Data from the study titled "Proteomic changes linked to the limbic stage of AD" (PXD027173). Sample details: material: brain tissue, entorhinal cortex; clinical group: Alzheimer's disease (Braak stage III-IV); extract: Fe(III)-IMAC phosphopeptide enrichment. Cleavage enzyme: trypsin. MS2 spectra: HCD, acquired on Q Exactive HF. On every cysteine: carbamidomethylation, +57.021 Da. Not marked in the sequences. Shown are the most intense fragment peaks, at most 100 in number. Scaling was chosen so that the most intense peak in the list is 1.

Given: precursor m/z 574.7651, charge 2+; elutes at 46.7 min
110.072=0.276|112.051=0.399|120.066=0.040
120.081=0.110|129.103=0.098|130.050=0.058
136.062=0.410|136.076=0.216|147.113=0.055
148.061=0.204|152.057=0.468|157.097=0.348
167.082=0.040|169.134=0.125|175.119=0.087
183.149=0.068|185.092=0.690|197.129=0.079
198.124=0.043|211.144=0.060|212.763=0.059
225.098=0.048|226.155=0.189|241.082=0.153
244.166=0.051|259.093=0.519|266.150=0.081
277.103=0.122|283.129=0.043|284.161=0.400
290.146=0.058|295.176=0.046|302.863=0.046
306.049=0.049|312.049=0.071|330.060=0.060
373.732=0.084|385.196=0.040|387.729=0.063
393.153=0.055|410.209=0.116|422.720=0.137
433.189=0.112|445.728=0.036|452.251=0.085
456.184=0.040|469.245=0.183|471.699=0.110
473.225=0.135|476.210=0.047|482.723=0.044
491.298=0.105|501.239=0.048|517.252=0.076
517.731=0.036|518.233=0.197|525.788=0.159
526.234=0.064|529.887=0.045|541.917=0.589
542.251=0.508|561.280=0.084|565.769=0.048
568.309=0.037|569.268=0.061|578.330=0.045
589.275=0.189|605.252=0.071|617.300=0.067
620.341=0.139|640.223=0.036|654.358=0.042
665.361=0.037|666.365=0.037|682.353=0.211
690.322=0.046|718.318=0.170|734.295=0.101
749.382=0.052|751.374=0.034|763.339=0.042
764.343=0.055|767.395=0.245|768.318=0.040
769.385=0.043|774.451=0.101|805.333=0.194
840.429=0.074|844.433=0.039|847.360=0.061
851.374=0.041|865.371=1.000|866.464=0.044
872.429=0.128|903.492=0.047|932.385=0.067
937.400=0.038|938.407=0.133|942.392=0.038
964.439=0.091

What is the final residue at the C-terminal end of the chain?
Glutamate [E].

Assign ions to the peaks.
y7 (865.371); b2 (185.092); y2-H2O (259.093); y5-H3PO4 (542.251); b3 (284.161); a2 (157.097); y7-H3PO4 (767.395); y1 (148.061); internal-PK (226.155); internal-PVPKS[+79.9663] (589.275); internal-PKS[+79.9663]PVE (718.318); y4 (473.225); b8 (872.429); internal-PV-CO (169.134); y2 (277.103); y7++ (433.189); b5-H2O (491.298); b8-H3PO4 (774.451); y8 (964.439); b9-H3PO4++ (452.251); b3-H2O (266.150); internal-PV (197.129); b8-H3PO4++ (387.729); y7-H2O (847.360); y1-H2O (130.050); internal-PKS[+79.9663] (393.153); b9++ (501.239); b9-H3PO4 (903.492); b6-H3PO4 (578.330); y8++ (482.723); y8-H3PO4 (866.464); b2-H2O (167.082); y6 (768.318); a8 (844.433); y5 (640.223)

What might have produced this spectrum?
SPVPKS[+79.9663]PVEE, confident